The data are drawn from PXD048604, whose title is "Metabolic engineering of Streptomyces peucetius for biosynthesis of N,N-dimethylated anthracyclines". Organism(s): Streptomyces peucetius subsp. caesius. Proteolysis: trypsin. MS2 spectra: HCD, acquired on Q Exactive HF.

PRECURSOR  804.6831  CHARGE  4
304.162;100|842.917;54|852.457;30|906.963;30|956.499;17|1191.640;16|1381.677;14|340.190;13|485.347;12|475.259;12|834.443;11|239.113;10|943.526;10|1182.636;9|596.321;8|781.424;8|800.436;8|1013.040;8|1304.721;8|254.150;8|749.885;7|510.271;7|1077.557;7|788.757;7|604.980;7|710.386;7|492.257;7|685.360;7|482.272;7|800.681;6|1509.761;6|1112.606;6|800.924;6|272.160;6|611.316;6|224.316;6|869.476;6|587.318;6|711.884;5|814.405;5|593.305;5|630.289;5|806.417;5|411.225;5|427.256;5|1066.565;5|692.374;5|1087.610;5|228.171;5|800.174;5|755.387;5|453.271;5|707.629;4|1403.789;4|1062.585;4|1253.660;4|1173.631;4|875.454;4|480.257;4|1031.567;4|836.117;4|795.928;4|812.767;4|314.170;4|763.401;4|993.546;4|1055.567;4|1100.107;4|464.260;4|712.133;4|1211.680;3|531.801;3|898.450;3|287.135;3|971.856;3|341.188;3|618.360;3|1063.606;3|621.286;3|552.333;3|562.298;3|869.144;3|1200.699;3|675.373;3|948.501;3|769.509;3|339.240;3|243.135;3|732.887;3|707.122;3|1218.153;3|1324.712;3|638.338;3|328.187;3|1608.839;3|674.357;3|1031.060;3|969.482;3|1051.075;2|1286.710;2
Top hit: GTLTHTVAAPIEIVKGEEGVLNVTRPNDER
Confidence: 99%
Calculated monoisotopic mass: 3214.6946 Da
Matched intensity: 69%
Protein match: Large ribosomal subunit protein uL6 (rplF, A0ABY6IA43)
Residues: 31-60
Organism: Streptomyces peucetius
Measured neutral mass: 3214.703 Da
Peak labels: 304.162 y2, 842.917 y15++, 852.457 b9, 906.963 y16++, 956.499 y17++, 1191.640 b12, 475.259 b10++, 834.443 b9-H2O, 239.113 int(TH), 1182.636 y21++, 596.321 b12++, 781.424 b8, 1013.040 y18++, 1304.721 b13, 254.150 b3-H2O, 749.885 y13++, 510.271 b5, 1077.557 y19++, 788.757 y21+++, 604.980 y16+++, 710.386 b7, 492.257 b5-H2O, 685.360 y12++, 482.272 a5, 272.160 b3, 611.316 b6, 869.476 y24+++ 13C, 587.318 b12-H2O++, 814.405 y14++, 593.305 b6-H2O, 630.289 y5, 411.225 int(APIE), 692.374 b7-H2O, 228.171 int(VK), 800.174 parent-H2O++++, 453.271 int(PIEI), 1403.789 b14, 1062.585 b11, 1253.660 y23++, 1173.631 b12-H2O, 836.117 y23+++, 763.401 b8-H2O, 531.801 b11++, 898.450 y16-NH3++, 287.135 y2-NH3, 869.144 y24+++, 948.501 y26+++, 243.135 int(IE), 1218.153 y22++, 969.482 y8-NH3, 1286.710 b13-H2O
Probable second peptide in the scan: IVVDVPVHDIIVGNGDGQVPLKK (3+), giving 427.256 b4, 485.347 y4, 1087.610 b10, 1112.606 y11, 1200.699 b11, 1211.680 y12